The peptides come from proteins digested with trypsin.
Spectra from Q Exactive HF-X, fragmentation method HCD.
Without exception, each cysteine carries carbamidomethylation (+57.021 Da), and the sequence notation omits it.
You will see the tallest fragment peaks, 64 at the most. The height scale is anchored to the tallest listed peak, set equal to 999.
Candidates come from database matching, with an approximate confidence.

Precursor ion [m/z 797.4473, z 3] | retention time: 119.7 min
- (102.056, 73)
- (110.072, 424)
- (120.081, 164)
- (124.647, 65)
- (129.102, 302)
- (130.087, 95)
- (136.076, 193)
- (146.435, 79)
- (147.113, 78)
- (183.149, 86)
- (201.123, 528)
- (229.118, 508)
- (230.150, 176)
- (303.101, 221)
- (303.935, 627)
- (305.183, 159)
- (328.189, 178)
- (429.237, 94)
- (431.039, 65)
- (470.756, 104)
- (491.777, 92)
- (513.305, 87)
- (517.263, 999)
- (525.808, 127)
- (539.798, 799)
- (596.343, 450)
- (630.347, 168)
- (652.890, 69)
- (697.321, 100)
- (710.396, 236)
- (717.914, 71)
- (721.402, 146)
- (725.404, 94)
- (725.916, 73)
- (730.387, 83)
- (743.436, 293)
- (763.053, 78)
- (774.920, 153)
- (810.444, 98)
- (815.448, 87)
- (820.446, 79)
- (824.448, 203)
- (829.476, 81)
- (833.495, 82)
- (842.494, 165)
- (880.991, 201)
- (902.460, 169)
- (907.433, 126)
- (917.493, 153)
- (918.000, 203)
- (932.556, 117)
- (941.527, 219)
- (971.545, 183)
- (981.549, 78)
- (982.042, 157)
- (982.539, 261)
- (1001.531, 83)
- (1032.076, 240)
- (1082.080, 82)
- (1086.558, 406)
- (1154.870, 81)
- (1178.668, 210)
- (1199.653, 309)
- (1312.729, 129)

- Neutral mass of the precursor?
  Neutral mass: 2389.320 Da; formula: (m/z − 1.00728) × 3.

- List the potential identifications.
  DIVTKN[Deamidated]GVIHLIDEVLIPDSAK
Posterior probability: 0.95

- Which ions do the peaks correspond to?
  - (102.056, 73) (Imm-E)
- (110.072, 424) (Imm-H)
- (120.081, 164) (?)
- (124.647, 65) (?)
- (129.102, 302) (y1-H2O+)
- (130.087, 95) (y1-NH3+)
- (136.076, 193) (?)
- (146.435, 79) (?)
- (147.113, 78) (y1+)
- (183.149, 86) (?)
- (201.123, 528) (a2+)
- (229.118, 508) (b2+)
- (230.150, 176) (int. TK)
- (303.101, 221) (?)
- (303.935, 627) (?)
- (305.183, 159) (y3+)
- (328.189, 178) (b3+)
- (429.237, 94) (b4+)
- (431.039, 65) (?)
- (470.756, 104) (?)
- (491.777, 92) (?)
- (513.305, 87) (?)
- (517.263, 999) (y5+)
- (525.808, 127) (?)
- (539.798, 799) (b10++)
- (596.343, 450) (b11++)
- (630.347, 168) (y6+)
- (652.890, 69) (b12++)
- (697.321, 100) (?)
- (710.396, 236) (b13++)
- (717.914, 71) (?)
- (721.402, 146) (?)
- (725.404, 94) (y13++)
- (725.916, 73) (?)
- (730.387, 83) (?)
- (743.436, 293) (y7+)
- (763.053, 78) (?)
- (774.920, 153) (b14++)
- (810.444, 98) (b8-H2O+)
- (815.448, 87) (b15-H2O++)
- (820.446, 79) (?)
- (824.448, 203) (b15++)
- (829.476, 81) (?)
- (833.495, 82) (?)
- (842.494, 165) (y8+)
- (880.991, 201) (b16++)
- (902.460, 169) (?)
- (907.433, 126) (?)
- (917.493, 153) (y17++)
- (918.000, 203) (y17++ isotope)
- (932.556, 117) (?)
- (941.527, 219) (b9+)
- (971.545, 183) (y9+)
- (981.549, 78) (y18++)
- (982.042, 157) (y18++ isotope)
- (982.539, 261) (y18++ 2nd isotope)
- (1001.531, 83) (?)
- (1032.076, 240) (y19++)
- (1082.080, 82) (?)
- (1086.558, 406) (y10+)
- (1154.870, 81) (?)
- (1178.668, 210) (?)
- (1199.653, 309) (y11+)
- (1312.729, 129) (y12+)

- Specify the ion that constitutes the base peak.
  m/z 517.263 = y5+; the last 5 residues (PDSAK), charge 1+.

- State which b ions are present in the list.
  b2, b3, b4, b9, b10, b11, b12, b13, b14, b15 and b16.

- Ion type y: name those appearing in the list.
  y1, y3, y5, y6, y7, y8, y9, y10, y11, y12, y13, y17, y18 and y19.

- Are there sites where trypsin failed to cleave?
  1, namely after K5.